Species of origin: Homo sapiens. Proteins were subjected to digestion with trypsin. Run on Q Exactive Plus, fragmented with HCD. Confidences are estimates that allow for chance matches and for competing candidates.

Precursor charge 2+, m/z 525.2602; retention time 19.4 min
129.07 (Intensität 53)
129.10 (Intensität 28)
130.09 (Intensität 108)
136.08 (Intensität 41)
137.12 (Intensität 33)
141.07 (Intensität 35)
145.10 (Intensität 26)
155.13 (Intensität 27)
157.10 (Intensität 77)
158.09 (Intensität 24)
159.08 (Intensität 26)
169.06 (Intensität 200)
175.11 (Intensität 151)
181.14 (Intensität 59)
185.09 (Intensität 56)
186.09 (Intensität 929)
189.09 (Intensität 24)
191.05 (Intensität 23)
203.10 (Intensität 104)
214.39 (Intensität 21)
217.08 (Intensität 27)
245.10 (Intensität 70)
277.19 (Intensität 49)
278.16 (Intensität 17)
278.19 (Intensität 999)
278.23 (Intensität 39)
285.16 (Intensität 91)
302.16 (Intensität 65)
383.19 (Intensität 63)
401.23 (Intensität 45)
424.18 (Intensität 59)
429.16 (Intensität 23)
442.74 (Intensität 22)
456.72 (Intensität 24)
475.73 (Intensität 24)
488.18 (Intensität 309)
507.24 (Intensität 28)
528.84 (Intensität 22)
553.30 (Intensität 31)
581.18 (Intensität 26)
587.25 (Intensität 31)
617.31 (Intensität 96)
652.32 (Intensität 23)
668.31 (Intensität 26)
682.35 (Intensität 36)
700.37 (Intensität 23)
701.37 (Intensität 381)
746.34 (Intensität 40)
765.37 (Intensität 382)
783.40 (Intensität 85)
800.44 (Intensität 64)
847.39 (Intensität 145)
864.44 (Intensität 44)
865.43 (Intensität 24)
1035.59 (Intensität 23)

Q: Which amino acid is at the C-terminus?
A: The residue is arginine (R).

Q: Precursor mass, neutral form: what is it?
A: 1048.506 Da, the result of (m/z minus 1.00728) times 2.

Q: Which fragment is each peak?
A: 181.14 (y1); 278.19 (y2); 668.31 (y5); 765.37 (y6); 383.19 (y6(2+)); 864.44 (y7); 186.09 (b2); 285.16 (b3); 701.37 (y6-64); 169.06 (b2-17); 158.09 (a2); 245.10 (internal PM[Oxidation]); 488.18 (internal PM[Oxidation]QD)

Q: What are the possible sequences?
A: GQVPM[Oxidation]QDPR[Label:13C(6)] - secure, 98%